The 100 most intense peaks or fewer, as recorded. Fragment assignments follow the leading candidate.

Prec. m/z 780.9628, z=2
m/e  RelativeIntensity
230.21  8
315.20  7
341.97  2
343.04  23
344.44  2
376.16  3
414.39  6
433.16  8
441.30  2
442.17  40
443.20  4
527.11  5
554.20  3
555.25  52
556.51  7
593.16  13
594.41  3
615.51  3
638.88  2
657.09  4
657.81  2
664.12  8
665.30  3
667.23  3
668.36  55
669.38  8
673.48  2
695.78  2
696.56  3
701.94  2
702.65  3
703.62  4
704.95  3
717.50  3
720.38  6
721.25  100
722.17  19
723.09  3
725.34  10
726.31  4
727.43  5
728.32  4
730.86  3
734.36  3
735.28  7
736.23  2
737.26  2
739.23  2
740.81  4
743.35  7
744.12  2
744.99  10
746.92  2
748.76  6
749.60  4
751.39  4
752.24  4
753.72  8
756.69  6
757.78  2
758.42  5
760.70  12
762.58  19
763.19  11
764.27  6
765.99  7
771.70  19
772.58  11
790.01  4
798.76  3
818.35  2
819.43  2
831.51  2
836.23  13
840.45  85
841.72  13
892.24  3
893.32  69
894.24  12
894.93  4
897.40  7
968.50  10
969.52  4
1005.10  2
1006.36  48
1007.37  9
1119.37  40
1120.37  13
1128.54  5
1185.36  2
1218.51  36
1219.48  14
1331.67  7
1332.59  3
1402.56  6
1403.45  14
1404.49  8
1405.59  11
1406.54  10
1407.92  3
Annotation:
  721.25 y5
  840.45 b6
  893.32 y7
  668.36 b4
  555.25 b3
  1006.36 y8
  1119.37 y9
  442.17 b2
  1218.51 y10
  343.04 b1
  771.70 prec-H2O++
  722.17 y5 M+1
  1219.48 y10 M+1
  1120.37 y9 M+1
  593.16 y3
  836.23 y6
  894.24 y7 M+1
  968.50 b8
  725.34 b5
  1007.37 y8 M+1
  664.12 y4
  669.38 b4 M+1
  433.16 y2
  897.40 b7
  315.20 a1
  1128.54 b9
  726.31 b5 M+1
  969.52 b8 M+1
  443.20 b2 M+1
  376.16 y1
  665.30 y4 M+1
  818.35 y6-H2O
  1185.36 b10
Proposed sequence: [TMT6plex]-IVILGDGAC[Carbamidomethyl]GK[TMT6plex] (55%); else [TMT6plex]-LVIIGDGAC[Carbamidomethyl]GK[TMT6plex] (45%)
These differ only by I and L, which have the same mass.
Observed mass: 1559.911 Da

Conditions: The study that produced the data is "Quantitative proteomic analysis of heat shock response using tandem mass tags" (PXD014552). The sample material stems from Saccharomyces cerevisiae. Expect fragment mass errors of up to 0.5 m/z.